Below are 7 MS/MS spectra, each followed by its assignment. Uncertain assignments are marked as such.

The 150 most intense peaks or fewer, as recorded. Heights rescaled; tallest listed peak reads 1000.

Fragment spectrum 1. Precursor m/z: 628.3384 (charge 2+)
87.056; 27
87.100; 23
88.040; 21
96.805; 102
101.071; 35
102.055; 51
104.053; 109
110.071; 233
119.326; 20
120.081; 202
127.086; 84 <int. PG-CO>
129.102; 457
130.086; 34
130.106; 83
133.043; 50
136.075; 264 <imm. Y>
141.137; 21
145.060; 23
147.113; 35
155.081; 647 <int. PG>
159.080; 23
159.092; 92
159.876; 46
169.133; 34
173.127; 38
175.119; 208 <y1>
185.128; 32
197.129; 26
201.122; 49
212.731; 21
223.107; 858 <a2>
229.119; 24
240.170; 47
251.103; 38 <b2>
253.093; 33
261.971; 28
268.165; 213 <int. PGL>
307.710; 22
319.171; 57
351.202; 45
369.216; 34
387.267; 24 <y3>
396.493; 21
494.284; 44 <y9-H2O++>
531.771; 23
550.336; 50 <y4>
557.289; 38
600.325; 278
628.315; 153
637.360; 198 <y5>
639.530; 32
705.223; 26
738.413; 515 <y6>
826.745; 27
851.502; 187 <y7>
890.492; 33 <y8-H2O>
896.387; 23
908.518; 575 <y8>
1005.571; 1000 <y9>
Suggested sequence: SYPGLTSYLVR
Reliability: 99%
Alternatives: n/a
Formula: C58H90N14O17; Precursor mass error: +1.1 ppm; Matched intensity: 64%; Precursor neutral mass: 1254.662 Da

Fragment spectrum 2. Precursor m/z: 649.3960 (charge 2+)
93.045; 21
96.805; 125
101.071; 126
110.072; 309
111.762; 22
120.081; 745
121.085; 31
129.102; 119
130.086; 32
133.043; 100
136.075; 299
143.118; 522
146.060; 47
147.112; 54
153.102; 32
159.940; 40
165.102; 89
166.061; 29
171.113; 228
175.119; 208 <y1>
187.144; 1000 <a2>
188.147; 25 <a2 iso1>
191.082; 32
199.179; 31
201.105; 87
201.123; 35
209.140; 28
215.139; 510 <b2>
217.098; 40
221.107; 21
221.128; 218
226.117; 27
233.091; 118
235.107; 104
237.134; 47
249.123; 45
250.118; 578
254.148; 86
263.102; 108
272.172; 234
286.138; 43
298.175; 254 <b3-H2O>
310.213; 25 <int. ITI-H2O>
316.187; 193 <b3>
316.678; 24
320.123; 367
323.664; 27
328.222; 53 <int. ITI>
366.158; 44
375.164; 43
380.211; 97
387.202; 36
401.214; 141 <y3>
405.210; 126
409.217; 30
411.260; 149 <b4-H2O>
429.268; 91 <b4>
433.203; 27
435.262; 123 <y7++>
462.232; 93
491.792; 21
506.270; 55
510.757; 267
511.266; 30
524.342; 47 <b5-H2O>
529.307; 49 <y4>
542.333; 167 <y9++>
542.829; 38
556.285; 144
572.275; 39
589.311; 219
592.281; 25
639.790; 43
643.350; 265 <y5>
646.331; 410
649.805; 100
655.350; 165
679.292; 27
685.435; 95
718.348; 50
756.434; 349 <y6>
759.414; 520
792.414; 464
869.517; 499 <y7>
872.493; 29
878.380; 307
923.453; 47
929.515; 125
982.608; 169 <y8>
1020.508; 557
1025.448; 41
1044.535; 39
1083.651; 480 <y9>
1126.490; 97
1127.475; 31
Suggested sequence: TITILINKPER
Reliability: 99%
Alternatives: n/a
Formula: C58H104N16O17; Precursor mass error: +0.7 ppm; Matched intensity: 33%; Precursor neutral mass: 1296.777 Da

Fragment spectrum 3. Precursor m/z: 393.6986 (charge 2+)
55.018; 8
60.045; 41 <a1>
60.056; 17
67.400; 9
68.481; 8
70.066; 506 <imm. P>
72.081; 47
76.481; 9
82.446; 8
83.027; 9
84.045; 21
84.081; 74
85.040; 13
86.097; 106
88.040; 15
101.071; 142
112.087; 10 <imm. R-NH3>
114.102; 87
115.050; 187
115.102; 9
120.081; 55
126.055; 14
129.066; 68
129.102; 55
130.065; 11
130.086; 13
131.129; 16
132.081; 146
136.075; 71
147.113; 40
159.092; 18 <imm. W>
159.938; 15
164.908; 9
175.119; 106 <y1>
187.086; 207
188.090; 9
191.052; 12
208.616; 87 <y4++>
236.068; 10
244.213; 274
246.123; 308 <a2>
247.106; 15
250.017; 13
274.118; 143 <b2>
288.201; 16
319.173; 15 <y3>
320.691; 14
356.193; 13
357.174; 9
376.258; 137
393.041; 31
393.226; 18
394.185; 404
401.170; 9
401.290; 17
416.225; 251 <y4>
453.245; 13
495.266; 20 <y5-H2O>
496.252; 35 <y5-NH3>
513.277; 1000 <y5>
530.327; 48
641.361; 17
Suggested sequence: SWPPGSR
Reliability: 95%
Alternatives: n/a
Formula: C35H51N11O10; Precursor mass error: +0.8 ppm; Matched intensity: 50%; Precursor neutral mass: 785.383 Da

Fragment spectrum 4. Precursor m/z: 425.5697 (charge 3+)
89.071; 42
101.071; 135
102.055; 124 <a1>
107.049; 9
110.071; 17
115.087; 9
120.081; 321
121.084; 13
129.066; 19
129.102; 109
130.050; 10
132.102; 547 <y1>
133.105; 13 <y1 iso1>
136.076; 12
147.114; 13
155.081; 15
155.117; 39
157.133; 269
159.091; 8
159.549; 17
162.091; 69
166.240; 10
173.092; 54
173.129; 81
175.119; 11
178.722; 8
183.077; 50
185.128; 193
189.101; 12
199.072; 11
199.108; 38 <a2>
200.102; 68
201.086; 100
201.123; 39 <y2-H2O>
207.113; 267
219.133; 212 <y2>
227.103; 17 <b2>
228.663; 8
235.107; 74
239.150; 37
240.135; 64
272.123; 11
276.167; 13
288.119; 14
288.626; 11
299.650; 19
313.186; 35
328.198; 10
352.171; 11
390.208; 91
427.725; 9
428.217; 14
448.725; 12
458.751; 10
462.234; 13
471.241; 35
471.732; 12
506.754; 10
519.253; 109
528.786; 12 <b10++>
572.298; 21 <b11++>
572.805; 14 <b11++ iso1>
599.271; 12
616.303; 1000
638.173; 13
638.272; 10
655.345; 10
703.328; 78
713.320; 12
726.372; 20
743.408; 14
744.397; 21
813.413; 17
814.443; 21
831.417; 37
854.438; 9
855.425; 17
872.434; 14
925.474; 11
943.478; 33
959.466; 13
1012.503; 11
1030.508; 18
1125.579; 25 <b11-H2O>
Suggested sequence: EPLSSISSVRSI
Reliability: 80%
Alternatives: EPLSSISSRVSI, 5%; another sequence or form, 15%
Precursor neutral mass: 1273.687 Da

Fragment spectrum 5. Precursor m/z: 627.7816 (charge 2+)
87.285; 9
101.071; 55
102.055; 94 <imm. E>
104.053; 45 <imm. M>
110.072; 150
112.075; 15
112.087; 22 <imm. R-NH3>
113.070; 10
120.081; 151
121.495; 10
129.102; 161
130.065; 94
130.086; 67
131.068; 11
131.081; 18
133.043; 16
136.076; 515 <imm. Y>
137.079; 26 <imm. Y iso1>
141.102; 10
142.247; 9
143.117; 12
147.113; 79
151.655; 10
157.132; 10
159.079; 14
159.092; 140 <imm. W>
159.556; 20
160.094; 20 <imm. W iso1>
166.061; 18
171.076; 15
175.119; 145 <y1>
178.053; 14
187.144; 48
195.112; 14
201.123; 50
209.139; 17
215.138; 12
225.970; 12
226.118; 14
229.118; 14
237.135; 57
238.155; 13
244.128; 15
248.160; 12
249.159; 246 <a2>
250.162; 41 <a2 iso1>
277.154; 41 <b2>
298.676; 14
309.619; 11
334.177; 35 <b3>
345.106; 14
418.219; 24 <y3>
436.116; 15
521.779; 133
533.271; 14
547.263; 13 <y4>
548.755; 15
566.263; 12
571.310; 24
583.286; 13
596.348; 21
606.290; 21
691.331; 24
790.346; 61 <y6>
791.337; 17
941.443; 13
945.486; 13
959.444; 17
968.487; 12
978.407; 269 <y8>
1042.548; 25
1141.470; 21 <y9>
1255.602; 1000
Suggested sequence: LYGMNEEGWR
Reliability: 99%
Alternatives: n/a
Formula: C55H79N15O17S; Precursor mass error: -1.0 ppm; Matched intensity: 40%; Precursor neutral mass: 1253.549 Da

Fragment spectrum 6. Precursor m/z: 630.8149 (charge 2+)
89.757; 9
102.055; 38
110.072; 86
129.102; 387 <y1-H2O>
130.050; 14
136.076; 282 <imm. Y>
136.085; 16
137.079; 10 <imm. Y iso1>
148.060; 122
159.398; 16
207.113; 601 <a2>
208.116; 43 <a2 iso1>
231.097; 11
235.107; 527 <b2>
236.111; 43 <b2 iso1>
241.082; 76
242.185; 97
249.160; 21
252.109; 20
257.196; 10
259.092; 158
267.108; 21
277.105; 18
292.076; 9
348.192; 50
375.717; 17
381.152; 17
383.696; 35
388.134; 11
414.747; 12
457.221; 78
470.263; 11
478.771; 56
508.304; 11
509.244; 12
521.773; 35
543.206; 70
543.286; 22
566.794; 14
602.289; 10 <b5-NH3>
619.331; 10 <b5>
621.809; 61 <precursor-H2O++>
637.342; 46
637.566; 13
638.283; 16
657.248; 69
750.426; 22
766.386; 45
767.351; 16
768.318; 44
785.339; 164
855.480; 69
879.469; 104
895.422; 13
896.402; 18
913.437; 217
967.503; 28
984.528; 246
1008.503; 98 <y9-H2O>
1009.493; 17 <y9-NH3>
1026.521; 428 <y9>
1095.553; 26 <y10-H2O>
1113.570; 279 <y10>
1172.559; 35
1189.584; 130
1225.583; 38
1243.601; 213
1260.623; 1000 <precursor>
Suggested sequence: FSRDLSTYSGK
Reliability: 55%
Alternatives: another sequence or form, 45%
Precursor neutral mass: 1259.615 Da

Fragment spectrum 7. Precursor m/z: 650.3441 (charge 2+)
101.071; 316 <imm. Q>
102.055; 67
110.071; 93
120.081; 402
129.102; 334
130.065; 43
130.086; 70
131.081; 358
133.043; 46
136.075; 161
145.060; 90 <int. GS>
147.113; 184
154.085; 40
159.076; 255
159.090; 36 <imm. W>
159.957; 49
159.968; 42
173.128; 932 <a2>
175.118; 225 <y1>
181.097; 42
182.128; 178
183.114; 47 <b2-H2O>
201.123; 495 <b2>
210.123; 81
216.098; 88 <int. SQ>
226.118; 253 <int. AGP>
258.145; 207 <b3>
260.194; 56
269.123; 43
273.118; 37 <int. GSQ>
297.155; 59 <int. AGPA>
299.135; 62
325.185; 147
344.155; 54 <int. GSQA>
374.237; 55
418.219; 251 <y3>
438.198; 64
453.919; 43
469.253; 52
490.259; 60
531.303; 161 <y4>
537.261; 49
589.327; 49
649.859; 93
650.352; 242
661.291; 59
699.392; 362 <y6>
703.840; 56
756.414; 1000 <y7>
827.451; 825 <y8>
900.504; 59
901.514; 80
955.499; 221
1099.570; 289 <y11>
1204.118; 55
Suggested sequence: SLGSQAGPALGWR
Reliability: 99%
Alternatives: n/a
Formula: C57H90N18O17; Precursor mass error: +0.4 ppm; Matched intensity: 59%; Precursor neutral mass: 1298.674 Da

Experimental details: The sample analysed here came from Homo sapiens. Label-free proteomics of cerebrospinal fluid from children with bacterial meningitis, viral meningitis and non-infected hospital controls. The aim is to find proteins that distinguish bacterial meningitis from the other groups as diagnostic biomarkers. CSF 50 ul, RapigestSF denaturation, DTT reduction, IAM alkylation, overnight trypsin digestion, desalting; nanoLC (EASY-nLC 1000) Q Exactive Plus, 120 min gradient, DDA HCD. Proteolytic enzyme: trypsin. Note that fragments of known charge are reported as if singly charged.